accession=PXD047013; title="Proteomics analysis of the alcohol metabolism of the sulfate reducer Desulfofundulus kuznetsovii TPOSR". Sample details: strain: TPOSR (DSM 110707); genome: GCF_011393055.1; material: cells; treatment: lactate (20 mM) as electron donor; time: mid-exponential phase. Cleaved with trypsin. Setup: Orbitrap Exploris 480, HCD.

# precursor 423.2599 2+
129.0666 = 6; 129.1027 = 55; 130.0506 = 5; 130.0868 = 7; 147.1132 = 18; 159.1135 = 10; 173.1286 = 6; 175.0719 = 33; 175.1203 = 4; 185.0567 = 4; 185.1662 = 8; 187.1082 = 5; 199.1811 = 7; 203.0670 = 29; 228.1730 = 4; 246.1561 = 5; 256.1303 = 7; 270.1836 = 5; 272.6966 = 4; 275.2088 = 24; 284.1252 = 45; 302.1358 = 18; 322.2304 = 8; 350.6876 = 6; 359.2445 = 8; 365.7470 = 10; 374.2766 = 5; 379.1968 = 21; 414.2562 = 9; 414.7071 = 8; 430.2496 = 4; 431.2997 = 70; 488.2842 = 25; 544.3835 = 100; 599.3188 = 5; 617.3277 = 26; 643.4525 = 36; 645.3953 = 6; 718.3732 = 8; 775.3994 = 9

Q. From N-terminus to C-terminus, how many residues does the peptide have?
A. Number of residues: 8.

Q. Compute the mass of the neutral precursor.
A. A neutral mass of 844.505 Da follows from (m/z − 1.00728) × 2.

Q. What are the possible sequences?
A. DSVIGVKK
Estimated confidence: 99%

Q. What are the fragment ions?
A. {"y5": 544.3835, "y4": 431.2997, "y1-H2O": 129.1027, "b3-H2O": 284.1252, "y6": 643.4525, "a2": 175.0719, "b2": 203.0670, "y2": 275.2088, "y1": 147.1132, "b3": 302.1358, "int(SV-CO)": 159.1135, "y7++": 365.7470, "precursor-H2O++": 414.2562, "y6++": 322.2304, "y1-NH3": 130.0868, "y3": 374.2766, "int(VIG)": 270.1836, "int(SV)": 187.1082, "int(VK)": 228.1730, "y5++": 272.6966, "b2-H2O": 185.0567}
Probably mixed in: AGTEELAR/2 at m/z 423.72, with b2 129.0666, y1 175.1203, y2 246.1561, y3 359.2445, y4 488.2842, y5 617.3277, y6 718.3732, y7 775.3994